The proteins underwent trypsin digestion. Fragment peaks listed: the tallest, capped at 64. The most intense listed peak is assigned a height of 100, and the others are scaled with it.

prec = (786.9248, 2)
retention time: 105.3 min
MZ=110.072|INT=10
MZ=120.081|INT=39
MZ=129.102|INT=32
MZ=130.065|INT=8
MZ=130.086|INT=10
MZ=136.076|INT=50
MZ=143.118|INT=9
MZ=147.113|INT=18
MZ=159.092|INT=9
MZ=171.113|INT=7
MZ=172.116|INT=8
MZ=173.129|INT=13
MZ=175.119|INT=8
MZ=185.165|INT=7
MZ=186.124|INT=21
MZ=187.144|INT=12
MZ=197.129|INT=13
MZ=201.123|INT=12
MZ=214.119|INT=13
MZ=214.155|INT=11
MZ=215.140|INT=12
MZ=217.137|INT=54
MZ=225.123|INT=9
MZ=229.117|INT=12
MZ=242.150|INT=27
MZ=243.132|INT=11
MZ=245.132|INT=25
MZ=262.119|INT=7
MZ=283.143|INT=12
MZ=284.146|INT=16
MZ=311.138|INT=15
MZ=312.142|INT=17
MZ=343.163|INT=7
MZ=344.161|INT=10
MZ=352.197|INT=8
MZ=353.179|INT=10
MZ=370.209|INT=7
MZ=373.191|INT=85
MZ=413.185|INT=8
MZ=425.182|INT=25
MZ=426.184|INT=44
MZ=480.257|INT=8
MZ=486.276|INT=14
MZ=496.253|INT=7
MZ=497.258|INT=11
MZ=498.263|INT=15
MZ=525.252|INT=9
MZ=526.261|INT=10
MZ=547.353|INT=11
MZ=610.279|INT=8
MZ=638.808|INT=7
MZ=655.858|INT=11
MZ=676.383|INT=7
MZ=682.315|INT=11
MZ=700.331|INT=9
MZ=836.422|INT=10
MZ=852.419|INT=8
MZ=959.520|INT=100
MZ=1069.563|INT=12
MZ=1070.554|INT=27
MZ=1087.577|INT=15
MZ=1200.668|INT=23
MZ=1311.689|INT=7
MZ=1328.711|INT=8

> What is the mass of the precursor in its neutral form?
(m/z − 1.00728) × 2 = 1571.835 Da.

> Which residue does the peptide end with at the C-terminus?
Residue: lysine (K).

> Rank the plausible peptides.
MIQIQPWESSLIK [99%]

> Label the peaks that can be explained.
147.11: y1
547.35: y5
676.38: y6
959.52: y8
480.26: y8++
1087.58: y9
1200.67: y10
1328.71: y11
245.13: b2
373.19: b3
486.28: b4
129.10: y1-H2O
130.09: y1-NH3
1069.56: y9-H2O
1070.55: y9-NH3
1311.69: y11-NH3
655.86: y11-H2O++
217.14: a2
173.13: SL-CO internal
201.12: SL internal
214.16: IQ-CO internal
242.15: IQ internal
370.21: QIQ internal
413.19: PWE internal
700.33: PWESSL internal
159.09: imm W

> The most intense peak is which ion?
Assignment for m/z 959.520: y8, i.e. the last 8 residues (PWESSLIK), charge 1+.

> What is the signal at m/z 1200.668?
The identity of the m/z 1200.668 peak is y10: the last 10 residues (IQPWESSLIK), charge 1+.